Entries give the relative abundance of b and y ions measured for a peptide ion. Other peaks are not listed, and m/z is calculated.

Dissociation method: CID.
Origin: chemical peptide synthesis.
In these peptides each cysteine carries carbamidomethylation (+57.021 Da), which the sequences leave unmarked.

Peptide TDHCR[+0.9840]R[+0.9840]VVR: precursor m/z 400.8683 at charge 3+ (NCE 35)
175.119 100 y1
187.132 100 y3^2
217.082 70 b2
257.589 270 b4^2
265.674 190 y4^2
274.187 559 y2
336.132 260 b5^2
344.217 340 y5^2
354.141 80 b3
373.256 999 y3
414.674 100 b6^2
424.232 80 y6^2
464.209 80 b7^2
492.761 210 y7^2
513.743 300 b8^2
514.171 110 b4
530.341 210 y4
550.275 100 y8^2
671.257 50 b5

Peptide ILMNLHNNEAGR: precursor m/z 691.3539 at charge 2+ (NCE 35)
227.175 60 b2
232.140 20 y2
303.178 110 y3
358.216 20 b3
399.186 110 y7^2
432.220 60 y4
455.728 80 y8^2
472.259 120 b4
512.750 240 y9^2
540.269 60 b9^2
546.263 150 y5
578.270 939 y10^2
585.343 100 b5
634.812 330 y11^2
660.306 589 y6
722.402 180 b6
797.365 999 y7
836.445 100 b7
910.449 240 y8
950.488 30 b8
1024.492 230 y9
1079.530 110 b9
1150.567 60 b10
1155.532 160 y10
1207.589 30 b11

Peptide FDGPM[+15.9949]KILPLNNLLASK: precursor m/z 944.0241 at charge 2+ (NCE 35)
305.182 33 y3
418.266 33 y4
541.832 33 y10^2
645.393 33 y6
678.853 33 b12^2
692.307 49 b6
735.939 49 y13^2
759.436 49 y7
784.466 49 y14^2
805.391 131 b7
812.976 999 y15^2
827.455 33 b15^2
870.490 65 y16^2
872.520 49 y8
918.475 262 b8
969.573 540 y9
1082.657 393 y10
1128.612 33 b10
1195.741 197 y11
1323.836 49 y12
1356.698 16 b12
1469.782 16 b13
1582.866 33 b14
1653.903 33 b15

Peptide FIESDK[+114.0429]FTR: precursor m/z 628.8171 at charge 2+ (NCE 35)
261.160 420 b2
276.167 110 y2
390.202 170 b3
390.704 90 y5^2
417.703 90 b6^2
423.235 280 y3
434.220 20 y6^2
477.234 80 b4
491.237 130 b7^2
498.741 330 y7^2
541.761 160 b8^2
555.283 440 y8^2
592.261 509 b5
665.373 330 y4
780.400 310 y5
834.399 180 b6
867.432 939 y6
981.468 170 b7
996.474 999 y7
1082.515 120 b8
1109.559 80 y8